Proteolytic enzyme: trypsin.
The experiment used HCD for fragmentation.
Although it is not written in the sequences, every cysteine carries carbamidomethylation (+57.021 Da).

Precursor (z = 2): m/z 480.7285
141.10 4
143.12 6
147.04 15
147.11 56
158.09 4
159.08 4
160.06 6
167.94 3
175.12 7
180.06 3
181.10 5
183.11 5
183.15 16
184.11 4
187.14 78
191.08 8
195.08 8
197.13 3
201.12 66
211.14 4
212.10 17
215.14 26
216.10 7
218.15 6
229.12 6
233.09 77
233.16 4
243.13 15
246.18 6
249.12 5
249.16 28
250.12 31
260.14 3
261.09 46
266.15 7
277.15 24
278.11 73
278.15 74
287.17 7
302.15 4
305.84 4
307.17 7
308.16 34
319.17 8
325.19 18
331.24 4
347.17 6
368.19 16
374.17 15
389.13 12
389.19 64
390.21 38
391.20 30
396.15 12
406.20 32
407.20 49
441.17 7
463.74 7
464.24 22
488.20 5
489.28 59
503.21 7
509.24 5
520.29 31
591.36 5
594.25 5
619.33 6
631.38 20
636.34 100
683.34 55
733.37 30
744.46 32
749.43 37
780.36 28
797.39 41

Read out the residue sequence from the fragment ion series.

The precursor ion (m/z 480.7285, charge 2+) has a neutral mass of 959.442 Da.

y series, read from the C-terminus, starting from water plus a proton (19.018):
y1 147.11: +128.09 = K
y2 278.15: +131.04 = M
y3 407.20: +129.05 = E
y4 520.29: +113.09 = L/I
y5 683.34: +163.05 = Y
y6 797.39: +114.05 = N
Subtract the last y ion from the whole peptide (MH+): 163.06 = Y

b ions in order from the N-terminus, measured from a proton (1.007):
b2 278.11: +277.10 = a gap consistent with N + Y
b3 441.17: +163.06 = Y

Match: YNYIEMK, calculated mass 959.442 Da. Telling L from I takes more than these masses.

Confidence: 99%
Annotated peaks: 147.11 [y1], 278.15 [y2], 407.20 [y3], 520.29 [y4], 683.34 [y5], 797.39 [y6], 278.11 [b2], 441.17 [b3], 260.14 [y2-H2O], 389.19 [y3-H2O], 780.36 [y6-NH3], 261.09 [b2-NH3], 250.12 [a2], 374.17 [int(IEM)], 406.20 [int(YIE)]
Likely also present: NPLFVASGR, charge 2, m/z 480.77; its peaks: 175.12 [y1], 212.10 [b2], 319.17 [y3], 325.19 [b3], 390.21 [y4], 489.28 [y5], 636.34 [y6], 749.43 [y7]